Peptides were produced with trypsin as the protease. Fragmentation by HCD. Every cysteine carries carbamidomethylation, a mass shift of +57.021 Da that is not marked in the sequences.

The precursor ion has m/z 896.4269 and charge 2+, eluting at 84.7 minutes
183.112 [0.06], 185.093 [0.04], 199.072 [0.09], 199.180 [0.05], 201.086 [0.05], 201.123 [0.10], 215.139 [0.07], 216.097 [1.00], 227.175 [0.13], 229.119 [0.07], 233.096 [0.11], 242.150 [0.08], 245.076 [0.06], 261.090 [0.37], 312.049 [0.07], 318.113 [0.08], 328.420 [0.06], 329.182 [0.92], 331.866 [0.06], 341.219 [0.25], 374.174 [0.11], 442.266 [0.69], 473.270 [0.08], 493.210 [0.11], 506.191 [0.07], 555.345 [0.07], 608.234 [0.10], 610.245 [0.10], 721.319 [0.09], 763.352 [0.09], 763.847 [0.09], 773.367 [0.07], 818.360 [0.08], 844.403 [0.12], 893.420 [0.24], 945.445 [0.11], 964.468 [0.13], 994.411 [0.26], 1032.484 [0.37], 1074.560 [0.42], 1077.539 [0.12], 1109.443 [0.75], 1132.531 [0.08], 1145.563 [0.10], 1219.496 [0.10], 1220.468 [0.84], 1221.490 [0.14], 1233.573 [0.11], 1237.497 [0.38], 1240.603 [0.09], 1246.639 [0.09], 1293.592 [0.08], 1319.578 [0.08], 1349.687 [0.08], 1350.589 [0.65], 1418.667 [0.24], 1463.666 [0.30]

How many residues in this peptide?
16 amino acid residues.

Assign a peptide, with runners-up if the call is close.
SQILIQN(+0.98)GSEIDCADK
Certainty: secure

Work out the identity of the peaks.
493.210 -> y(4); 608.234 -> y(5); 721.319 -> y(6); 994.411 -> y(9); 1109.443 -> y(10); 1237.497 -> y(11); 1350.589 -> y(12); 1463.666 -> y(13); 216.097 -> b(2); 329.182 -> b(3); 442.266 -> b(4); 555.345 -> b(5); 1219.496 -> y(11)-18; 1220.468 -> y(11)-17; 610.245 -> y(11)-18^2; 844.403 -> y(15)-17^2; 199.072 -> b(2)-17; 199.180 -> internal-IL-28; 201.123 -> internal-ID-28; 227.175 -> internal-IL; 229.119 -> internal-ID; 242.150 -> internal-QI

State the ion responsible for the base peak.
m/z 216.097 is due to b(2), that is, the first 2 residues (SQ), charge 1+.